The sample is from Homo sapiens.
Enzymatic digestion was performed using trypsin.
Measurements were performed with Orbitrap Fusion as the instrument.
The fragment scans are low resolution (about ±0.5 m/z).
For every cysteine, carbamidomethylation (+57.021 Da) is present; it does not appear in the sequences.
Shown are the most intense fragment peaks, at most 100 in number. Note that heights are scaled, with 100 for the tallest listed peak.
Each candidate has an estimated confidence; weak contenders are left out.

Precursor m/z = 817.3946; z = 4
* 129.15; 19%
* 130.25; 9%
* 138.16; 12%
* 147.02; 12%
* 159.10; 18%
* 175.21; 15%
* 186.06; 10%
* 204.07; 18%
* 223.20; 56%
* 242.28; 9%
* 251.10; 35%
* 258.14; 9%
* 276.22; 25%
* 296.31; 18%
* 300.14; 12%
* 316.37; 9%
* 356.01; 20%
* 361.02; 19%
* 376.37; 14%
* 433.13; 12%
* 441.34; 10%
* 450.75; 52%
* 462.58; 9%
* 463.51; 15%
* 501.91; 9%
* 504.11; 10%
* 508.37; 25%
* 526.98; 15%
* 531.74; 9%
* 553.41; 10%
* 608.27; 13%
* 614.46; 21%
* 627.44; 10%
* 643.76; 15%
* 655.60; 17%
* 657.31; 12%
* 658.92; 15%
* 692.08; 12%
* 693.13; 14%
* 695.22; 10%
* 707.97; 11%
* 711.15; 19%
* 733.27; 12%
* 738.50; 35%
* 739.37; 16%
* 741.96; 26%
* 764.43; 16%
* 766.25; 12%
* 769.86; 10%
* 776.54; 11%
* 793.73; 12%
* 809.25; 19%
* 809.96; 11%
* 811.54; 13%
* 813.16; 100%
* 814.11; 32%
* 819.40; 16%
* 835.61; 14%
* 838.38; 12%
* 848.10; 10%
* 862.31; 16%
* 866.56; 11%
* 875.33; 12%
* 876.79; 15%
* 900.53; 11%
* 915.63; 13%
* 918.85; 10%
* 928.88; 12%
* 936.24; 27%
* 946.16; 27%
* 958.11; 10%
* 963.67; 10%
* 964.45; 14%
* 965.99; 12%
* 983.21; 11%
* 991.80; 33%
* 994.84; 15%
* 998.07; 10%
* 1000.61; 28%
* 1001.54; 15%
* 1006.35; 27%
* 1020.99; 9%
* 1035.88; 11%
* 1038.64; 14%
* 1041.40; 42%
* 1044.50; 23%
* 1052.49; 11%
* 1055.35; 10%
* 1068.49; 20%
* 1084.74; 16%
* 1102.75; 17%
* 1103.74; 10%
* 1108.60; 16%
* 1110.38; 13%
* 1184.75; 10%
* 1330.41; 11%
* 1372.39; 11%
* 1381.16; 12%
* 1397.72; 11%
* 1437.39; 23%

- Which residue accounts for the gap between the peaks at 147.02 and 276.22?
  The gap comes to 129.20. The residue that fits is glutamate (E), residue mass 129.04.

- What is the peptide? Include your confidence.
  1. HIQETEWQSQEGKTGLEAISNHKETEEK (confident, 99%)

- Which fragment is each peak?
  147.02: y1
276.22: y2
900.53: y7
450.75: y7²⁺
936.24: y17²⁺
1000.61: y18²⁺
251.10: b2
508.37: b4
738.50: b6
1052.49: b8
526.98: b8²⁺
991.80: b17²⁺
1381.16: b24²⁺
129.15: y1-H2O
1397.72: y12-NH3
223.20: a2
813.16: precursor-H2O⁴⁺
159.10: Imm-W
739.37: b6 isotope

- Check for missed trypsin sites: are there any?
  Uncut after K13 and K23; total 2.

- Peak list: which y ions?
  y1, y2, y7, y17 and y18.